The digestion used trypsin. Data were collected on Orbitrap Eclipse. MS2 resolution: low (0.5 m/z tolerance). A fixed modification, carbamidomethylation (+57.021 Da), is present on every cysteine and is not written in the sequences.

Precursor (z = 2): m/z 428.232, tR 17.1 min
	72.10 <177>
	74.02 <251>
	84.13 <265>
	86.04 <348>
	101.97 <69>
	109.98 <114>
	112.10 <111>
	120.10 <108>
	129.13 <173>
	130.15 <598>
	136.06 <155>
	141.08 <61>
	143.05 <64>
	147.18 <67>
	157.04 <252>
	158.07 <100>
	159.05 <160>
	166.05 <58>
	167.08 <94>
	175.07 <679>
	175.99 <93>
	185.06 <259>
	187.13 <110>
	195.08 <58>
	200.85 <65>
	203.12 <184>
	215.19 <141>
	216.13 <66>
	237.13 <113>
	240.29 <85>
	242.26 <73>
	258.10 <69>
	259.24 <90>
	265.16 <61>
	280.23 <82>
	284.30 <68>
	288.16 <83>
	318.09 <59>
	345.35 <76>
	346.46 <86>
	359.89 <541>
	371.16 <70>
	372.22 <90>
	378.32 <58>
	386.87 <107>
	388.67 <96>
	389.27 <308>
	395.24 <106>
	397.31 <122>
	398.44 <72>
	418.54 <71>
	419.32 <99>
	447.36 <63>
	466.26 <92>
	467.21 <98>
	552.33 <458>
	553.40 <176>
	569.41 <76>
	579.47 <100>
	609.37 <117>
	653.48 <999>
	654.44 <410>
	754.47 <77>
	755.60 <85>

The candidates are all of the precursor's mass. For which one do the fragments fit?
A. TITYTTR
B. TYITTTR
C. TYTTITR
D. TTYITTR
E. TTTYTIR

The answer is TTTYTIR, option E.

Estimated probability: 0.99
Peaks accounted for:
a1: 74.02
imm L/I: 86.04
imm Y: 136.06
y1-H2O: 157.04
y1 or a2: 175.07
b2-H2O: 185.06
b2: 203.12
y2: 288.16
y3-H2O: 371.16
y3-NH3: 372.22
y3: 389.27
prec-H2O(2+): 419.32
b4: 467.21
y4: 552.33
y4 13C: 553.40
y5: 653.48
y5 13C: 654.44
y6: 754.47